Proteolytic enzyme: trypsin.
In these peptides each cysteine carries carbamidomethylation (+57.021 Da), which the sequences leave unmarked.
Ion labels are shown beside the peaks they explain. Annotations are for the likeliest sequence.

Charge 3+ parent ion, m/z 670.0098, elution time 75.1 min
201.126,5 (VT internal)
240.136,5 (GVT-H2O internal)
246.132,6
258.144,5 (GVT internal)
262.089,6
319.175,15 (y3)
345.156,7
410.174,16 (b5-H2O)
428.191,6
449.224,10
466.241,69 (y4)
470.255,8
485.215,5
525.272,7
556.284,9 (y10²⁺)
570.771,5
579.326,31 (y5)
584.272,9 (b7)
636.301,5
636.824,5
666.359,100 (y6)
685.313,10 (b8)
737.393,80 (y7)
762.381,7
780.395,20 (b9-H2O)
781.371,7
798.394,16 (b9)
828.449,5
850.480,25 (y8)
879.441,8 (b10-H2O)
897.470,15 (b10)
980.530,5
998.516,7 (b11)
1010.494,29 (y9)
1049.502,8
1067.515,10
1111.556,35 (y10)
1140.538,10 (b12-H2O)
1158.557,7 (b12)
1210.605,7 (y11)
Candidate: DGPSAGVTIVTCLASLFSGR, probability 99%
PTMs: only the fixed ones
Bonds covered: 11 of 19
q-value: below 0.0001